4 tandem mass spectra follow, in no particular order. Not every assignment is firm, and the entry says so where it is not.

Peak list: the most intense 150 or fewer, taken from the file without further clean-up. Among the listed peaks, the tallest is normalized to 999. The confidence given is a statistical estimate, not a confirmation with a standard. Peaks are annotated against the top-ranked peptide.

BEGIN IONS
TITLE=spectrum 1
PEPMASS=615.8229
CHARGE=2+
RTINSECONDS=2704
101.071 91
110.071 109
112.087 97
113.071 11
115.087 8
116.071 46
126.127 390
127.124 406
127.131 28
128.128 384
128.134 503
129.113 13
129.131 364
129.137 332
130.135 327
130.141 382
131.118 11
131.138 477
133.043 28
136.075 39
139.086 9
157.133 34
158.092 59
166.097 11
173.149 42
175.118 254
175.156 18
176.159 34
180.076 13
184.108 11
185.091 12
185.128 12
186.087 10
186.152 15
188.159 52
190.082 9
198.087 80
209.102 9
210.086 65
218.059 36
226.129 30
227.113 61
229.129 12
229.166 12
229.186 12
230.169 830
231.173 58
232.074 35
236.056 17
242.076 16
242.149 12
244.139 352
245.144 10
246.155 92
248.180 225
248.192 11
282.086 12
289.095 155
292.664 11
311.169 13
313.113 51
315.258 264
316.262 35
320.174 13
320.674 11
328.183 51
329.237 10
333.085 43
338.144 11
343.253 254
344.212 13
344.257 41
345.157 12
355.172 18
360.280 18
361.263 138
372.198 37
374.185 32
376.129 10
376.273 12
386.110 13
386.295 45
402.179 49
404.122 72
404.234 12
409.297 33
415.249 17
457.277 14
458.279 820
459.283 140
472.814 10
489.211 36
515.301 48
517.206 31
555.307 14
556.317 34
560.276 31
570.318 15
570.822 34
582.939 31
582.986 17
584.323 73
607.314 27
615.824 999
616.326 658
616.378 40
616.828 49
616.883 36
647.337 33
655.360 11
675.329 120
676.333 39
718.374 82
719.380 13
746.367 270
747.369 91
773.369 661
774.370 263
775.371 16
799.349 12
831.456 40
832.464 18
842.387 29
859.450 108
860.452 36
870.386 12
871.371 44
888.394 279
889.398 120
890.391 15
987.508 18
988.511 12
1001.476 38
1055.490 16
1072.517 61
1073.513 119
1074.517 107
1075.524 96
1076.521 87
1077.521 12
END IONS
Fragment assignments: none made
Likeliest peptide: not identified

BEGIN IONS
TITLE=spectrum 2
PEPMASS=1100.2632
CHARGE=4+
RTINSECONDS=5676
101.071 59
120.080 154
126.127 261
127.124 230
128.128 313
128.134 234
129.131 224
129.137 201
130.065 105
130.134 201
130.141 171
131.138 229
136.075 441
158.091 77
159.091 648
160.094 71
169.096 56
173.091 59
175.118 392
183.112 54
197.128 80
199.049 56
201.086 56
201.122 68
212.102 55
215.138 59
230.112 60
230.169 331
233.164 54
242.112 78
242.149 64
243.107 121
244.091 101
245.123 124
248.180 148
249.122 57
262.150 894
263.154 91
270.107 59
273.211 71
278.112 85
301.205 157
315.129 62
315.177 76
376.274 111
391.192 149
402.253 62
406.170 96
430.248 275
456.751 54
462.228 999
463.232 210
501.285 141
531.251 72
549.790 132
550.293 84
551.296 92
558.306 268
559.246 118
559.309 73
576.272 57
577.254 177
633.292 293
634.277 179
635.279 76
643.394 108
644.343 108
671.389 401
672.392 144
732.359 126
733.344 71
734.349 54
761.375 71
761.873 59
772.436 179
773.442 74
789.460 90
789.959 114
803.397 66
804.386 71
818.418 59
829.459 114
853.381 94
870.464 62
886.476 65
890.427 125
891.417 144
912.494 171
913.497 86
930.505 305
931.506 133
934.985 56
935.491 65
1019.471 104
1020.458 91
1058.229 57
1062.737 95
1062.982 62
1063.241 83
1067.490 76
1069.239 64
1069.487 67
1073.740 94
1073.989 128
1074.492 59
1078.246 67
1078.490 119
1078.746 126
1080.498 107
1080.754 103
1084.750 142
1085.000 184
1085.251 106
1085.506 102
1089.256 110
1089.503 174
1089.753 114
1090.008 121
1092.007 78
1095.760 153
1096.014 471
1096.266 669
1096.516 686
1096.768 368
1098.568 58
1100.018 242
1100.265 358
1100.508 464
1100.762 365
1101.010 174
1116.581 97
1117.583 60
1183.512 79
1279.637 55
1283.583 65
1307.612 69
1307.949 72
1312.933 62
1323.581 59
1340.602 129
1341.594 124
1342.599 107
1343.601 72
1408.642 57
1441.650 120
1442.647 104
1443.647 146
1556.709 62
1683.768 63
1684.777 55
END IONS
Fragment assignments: none made
Likeliest peptide: not identified

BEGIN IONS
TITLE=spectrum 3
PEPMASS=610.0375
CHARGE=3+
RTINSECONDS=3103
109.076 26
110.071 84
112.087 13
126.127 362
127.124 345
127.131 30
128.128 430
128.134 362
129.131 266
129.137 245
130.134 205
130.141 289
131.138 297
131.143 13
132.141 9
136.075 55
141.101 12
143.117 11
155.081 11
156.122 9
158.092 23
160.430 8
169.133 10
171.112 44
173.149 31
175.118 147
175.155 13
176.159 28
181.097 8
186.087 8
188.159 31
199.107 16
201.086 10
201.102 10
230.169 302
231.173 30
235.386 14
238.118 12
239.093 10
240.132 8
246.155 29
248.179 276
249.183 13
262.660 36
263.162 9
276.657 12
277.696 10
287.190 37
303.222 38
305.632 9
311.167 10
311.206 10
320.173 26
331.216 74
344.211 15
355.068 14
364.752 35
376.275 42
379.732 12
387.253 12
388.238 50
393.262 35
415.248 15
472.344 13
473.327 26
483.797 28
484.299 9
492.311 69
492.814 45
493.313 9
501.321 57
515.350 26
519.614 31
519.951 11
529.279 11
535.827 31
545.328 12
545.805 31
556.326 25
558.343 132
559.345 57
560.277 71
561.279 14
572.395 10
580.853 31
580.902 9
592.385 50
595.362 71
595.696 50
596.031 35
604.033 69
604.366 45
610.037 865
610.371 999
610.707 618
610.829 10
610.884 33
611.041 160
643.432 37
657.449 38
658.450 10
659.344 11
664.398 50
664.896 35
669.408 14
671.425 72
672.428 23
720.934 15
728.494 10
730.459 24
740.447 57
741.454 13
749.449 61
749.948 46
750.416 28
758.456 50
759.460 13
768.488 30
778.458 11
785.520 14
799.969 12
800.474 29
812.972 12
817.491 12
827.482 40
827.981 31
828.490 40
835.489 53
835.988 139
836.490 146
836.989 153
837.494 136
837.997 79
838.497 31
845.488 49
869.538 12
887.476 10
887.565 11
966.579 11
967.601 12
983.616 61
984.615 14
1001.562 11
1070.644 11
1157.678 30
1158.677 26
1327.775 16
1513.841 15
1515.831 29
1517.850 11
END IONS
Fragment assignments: none made
Likeliest peptide: unknown

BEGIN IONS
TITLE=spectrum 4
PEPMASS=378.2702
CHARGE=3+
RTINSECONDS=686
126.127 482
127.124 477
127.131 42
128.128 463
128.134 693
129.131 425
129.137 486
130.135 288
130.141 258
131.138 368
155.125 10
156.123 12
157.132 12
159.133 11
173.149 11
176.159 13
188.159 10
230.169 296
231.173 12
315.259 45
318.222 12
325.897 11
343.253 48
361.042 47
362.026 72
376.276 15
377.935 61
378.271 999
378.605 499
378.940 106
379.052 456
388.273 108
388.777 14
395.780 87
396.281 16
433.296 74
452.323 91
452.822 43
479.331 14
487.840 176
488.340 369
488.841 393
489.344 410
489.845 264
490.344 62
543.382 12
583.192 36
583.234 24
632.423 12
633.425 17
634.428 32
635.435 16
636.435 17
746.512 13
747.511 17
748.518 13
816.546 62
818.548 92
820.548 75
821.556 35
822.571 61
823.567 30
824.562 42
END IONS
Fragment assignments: none made
Likeliest peptide: unidentified

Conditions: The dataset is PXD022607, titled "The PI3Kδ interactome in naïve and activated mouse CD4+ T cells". organism=Mus musculus. Affinity purification of biotin-tagged PI3K p110δ from primary mouse CD4+ T cells, compared with control purifications from BirA-only mice, identifies the p110δ interactome. Purifications from unstimulated and TCR-stimulated cells were compared, and the interactome of naïve CD4+ T cells was compared with that of IL-2-expanded T cell blasts. Three independent experiments were TMT10plex-labelled and pooled. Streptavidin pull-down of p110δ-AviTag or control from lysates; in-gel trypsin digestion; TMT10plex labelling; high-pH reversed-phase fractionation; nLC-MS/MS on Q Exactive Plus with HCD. Sample conditions: material: CD4+ T cell blasts; extract: streptavidin affinity purification; mixed: p110δ-AviTag vs control pull-down, unstimulated vs TCR-stimulated. Peptides were produced with trypsin as the protease. The peptide ions were fragmented by HCD; the mass spectrometer was Q Exactive Plus.